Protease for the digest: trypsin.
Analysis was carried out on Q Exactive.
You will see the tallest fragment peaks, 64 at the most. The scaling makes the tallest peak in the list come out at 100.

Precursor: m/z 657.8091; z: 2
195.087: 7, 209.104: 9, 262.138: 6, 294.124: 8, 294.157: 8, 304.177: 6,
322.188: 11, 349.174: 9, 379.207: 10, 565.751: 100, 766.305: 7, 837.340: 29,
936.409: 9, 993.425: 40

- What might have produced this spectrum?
  LAHGVAAC[Carbamidomethyl]GESDK
Confidence: secure, 99%
Competing matches: none in contention

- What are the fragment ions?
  {"195.087": "internal HG", "209.104": "internal AH", "262.138": "y2", "294.157": "internal HGV", "304.177": "b3-18", "322.188": "b3", "349.174": "y3", "379.207": "b4", "565.751": "y11(2+)", "766.305": "y7", "837.340": "y8", "936.409": "y9", "993.425": "y10"}

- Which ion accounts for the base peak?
  You are looking at y11(2+) at m/z 565.751, which corresponds to the last 11 residues (HGVAACGESDK), charge 2+.

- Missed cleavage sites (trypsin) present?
  It has none.

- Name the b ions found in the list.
  b3 and b4.